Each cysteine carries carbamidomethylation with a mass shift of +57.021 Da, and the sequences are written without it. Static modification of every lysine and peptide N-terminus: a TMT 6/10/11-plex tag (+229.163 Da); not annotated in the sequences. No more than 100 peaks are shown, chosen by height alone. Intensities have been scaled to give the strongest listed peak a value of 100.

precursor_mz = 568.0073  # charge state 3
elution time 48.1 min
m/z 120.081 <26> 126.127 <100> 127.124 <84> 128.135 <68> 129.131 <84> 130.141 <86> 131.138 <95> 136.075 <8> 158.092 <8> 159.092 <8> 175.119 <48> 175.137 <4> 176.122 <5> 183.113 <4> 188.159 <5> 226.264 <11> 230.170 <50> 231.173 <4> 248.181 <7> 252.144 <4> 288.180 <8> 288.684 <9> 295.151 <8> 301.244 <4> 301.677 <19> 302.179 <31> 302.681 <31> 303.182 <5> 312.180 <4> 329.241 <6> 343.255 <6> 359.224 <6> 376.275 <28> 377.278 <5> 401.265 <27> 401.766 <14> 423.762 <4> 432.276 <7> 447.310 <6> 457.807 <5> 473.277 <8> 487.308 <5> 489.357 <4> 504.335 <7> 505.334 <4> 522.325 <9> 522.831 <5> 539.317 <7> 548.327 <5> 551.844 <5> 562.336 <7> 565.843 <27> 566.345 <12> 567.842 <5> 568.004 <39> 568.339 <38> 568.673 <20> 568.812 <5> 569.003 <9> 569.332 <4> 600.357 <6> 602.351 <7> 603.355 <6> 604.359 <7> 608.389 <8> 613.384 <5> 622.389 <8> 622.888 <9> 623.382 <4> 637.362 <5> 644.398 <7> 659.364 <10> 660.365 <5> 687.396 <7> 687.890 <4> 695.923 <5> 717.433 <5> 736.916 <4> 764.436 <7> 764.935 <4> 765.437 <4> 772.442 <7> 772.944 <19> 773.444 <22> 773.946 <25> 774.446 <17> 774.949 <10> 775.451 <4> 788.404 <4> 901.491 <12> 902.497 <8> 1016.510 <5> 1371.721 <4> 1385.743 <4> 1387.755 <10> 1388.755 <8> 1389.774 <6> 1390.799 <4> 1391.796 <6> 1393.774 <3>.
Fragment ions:
| m/z | ion |
|---|---|
| 175.119 | y1 +R |
| 312.180 | y2 +H |
| 659.364 | y5 +SLF |
| 788.404 | y6 +E |
| 901.491 | y7 +L |
| 1016.510 | y8 +D |
| 687.396 | y9^2 +K |
| 329.241 | b1 +V |
| 401.265 | b3^2 +KD |
| 457.807 | b4^2 +L |
| 522.325 | b5^2 +E |
| 565.843 | b6^2 +S |
| 622.389 | b7^2 +L |
| 695.923 | b8^2 +F |
| 764.436 | b9^2 +H |
| 158.092 | y1-NH3 |
| 295.151 | y2-NH3 |
| 613.384 | b7-H2O^2 |
| 301.244 | a1 |
| 562.336 | precursor-NH3^3 |
| 568.004 | precursor^3 |
| 120.081 | immonium F |
| 230.170 | cleaved tag |
| 126.127 | reporter ion |
| 127.124 | reporter ion |
| 128.135 | reporter ion |
| 129.131 | reporter ion |
| 130.141 | reporter ion |
| 131.138 | reporter ion |
| 176.122 | y1 iso1 |
| 231.173 | cleaved tag iso1 |
| 401.766 | b3^2 iso1 |
| 522.831 | b5^2 iso1 |
| 566.345 | b6^2 iso1 |
| 568.339 | precursor^3 iso1 |
| 568.673 | precursor^3 iso2 |
| 569.003 | precursor^3 iso3 |
| 622.888 | b7^2 iso1 |
| 660.365 | y5 iso1 |
| 764.935 | b9^2 iso1 |
| 765.437 | b9^2 iso2 |
| 902.497 | y7 iso1 |
Shortlist:
  VKDLESLFHR, probability 99%
Mods: only the fixed ones | Chemical formula: C72[13C]8H130N18[15N]2O20 | Share of listed intensity explained: 67% | Bond coverage: 9 of 9 | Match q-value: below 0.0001 | Protein: Lamin-B2 (LMNB2, Q03252) | Protein positions: 149-158 | Stretches of unproven order: none

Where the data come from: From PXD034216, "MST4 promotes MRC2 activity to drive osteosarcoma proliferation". Source organism: Homo sapiens. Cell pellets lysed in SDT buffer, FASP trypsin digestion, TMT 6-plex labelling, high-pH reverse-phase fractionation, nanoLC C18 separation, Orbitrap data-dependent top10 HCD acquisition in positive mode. Conditions of this sample: strain: SaOS-2; material: osteosarcoma cells; tmt mix: MST4 overexpression and empty vector control, three replicates each. Enzymatic digestion was performed using trypsin. The peptide ions were fragmented by HCD; the mass spectrometer was Orbitrap Fusion.